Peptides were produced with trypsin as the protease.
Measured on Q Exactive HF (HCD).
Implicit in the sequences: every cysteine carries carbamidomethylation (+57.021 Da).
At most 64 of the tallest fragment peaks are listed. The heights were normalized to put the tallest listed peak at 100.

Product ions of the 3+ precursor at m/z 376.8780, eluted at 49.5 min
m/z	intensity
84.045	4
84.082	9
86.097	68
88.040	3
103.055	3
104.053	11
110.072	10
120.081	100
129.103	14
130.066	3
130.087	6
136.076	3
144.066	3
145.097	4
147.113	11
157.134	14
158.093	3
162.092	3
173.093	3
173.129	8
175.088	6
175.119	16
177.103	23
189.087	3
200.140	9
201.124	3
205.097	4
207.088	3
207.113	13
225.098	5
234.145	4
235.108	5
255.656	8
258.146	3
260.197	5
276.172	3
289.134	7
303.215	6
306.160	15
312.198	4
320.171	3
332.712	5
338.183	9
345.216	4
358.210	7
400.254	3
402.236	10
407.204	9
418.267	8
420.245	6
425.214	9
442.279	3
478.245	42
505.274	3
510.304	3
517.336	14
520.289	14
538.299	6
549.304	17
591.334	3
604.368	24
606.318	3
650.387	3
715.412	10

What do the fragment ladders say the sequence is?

Neutral precursor mass: 1127.612 Da, from m/z 376.8780 at charge 3+.

y series, read from the C-terminus, beginning at water plus a proton (19.018):
y1 175.119: +156.101 = R
y2 306.160: +131.041 = M
y4 478.245: +172.085 = a gap that could be A + T
y5 591.334: +113.089 = L/I
Mass difference, last y ion to MH+: 537.29 = a gap of unknown composition

b ions, from the N-terminus, starting at a proton (1.007):
b2 201.124: +200.117 = a gap that could be L/I + S, or T + V
b3 338.183: +137.059 = H
b4 425.214: +87.031 = S
b5 538.299: +113.085 = L/I

What the steps support is {200.117}HSLL{172.085}MR; they leave the rest open. Each L may be isoleucine.

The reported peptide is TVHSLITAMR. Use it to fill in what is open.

TV weighs 200.116, for the gap of 200.117.
TA weighs 172.085, for the gap of 172.085.
The whole peptide comes to 1127.612 Da, against 1127.612 measured.

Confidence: 99%
Peak identities:
- imm L/I, 86.097
- y4, 478.245
- y1, 175.119
- y2, 306.160
- b5-H2O, 520.289
- imm M, 104.053
- imm H, 110.072
- b4-H2O, 407.204
- b3, 338.183
- b4, 425.214
- a2, 173.129
- y2-NH3, 289.134
- b5, 538.299
- y1-NH3, 158.093
- b3-H2O, 320.171
- b2, 201.124
- a5, 510.304
- y5, 591.334